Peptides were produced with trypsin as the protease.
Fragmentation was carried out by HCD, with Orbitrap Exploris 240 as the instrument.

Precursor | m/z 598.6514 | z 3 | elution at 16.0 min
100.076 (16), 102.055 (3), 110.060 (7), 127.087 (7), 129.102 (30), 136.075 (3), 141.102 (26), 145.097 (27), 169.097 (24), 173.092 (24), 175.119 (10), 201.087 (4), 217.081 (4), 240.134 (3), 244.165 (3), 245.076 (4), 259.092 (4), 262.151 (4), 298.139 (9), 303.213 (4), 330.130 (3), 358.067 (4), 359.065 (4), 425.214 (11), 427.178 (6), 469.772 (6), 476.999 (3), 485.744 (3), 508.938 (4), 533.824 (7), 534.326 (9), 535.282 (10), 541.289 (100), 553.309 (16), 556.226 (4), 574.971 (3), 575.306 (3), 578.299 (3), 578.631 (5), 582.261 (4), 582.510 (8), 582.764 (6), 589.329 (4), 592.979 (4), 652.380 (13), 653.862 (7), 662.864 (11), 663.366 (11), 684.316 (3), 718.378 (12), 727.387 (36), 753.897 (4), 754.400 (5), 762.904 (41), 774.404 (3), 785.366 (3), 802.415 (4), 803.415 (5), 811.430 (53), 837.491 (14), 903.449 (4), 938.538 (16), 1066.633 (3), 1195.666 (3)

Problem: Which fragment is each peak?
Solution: 175.119 y(1) +R, 262.151 y(2) +S, 425.214 y(3) +Y, 553.309 y(4) +K, 652.380 y(5) +V, 837.491 y(7) +GK, 938.538 y(8) +T, 469.772 y(8)(2+), 1066.633 y(9) +K, 533.824 y(9)(2+), 662.864 y(11)(2+) +EE, 727.387 y(12)(2+) +E, 762.904 y(13)(2+) +A, 508.938 y(13)(3+), 811.430 y(14)(2+) +P, 541.289 y(14)(3+), 574.971 y(15)(3+) +T, 173.092 b(2) +AT, 653.862 y(11)-H2O(2+), 718.378 y(12)-H2O(2+), 753.897 y(13)-H2O(2+), 145.097 a(2), 592.979 precursor-NH3(3+), 141.102 internal PA-CO, 169.097 internal PA, 201.087 internal AE, 259.092 internal EE, 298.139 internal PAE, 330.130 internal AEE, 556.226 internal PAEEE, 684.316 internal PAEEEK, 102.055 imm. E, 136.075 imm. Y, 534.326 y(9)(2+)+i, 575.306 y(15)(3+)+i, 663.366 y(11)(2+)+i, 754.400 y(13)-H2O(2+)+i

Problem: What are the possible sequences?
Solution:
#1 ATPAEEEKTGKVKYSR | 99%